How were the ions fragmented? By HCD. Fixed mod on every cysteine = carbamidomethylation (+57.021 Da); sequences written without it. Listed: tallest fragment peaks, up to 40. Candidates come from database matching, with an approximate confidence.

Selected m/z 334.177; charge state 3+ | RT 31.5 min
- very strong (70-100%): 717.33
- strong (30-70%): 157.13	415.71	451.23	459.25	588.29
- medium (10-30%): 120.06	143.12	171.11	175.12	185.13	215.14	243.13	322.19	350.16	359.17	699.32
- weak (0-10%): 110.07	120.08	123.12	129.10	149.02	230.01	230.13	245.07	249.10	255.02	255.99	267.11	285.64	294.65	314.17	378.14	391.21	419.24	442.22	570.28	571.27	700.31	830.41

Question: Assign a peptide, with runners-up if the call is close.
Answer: VALEEHFR (confidence 0.99)

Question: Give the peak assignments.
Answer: {"y1": 175.12, "y2": 322.19, "y3": 459.25, "y3++": 230.13, "y4": 588.29, "y4++": 294.65, "y5": 717.33, "y5++": 359.17, "y6": 830.41, "y6++": 415.71, "y7++": 451.23, "b2": 171.11, "y3-NH3": 442.22, "y4-H2O": 570.28, "y4-H2O++": 285.64, "y5-H2O": 699.32, "y5-NH3": 700.31, "y5-H2O++": 350.16, "a2": 143.12, "int. AL-CO": 157.13, "int. AL": 185.13, "int. LE-CO": 215.14, "int. LE": 243.13, "int. EH-H2O": 249.10, "int. EH": 267.11, "int. ALE": 314.17, "imm(H)": 110.07, "imm(F)": 120.08}

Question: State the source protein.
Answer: Differentially expressed in FDCP 6 homolog (DEF6, Q9H4E7), residues 49 to 56; it is shared, with other genes numbering 1.

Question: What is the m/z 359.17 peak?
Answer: The signal at m/z 359.17 is annotated y5++: the last 5 residues (EEHFR), charge 2+.

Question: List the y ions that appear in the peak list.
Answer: y1, y2, y3, y4, y5, y6 and y7.

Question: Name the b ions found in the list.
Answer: b2.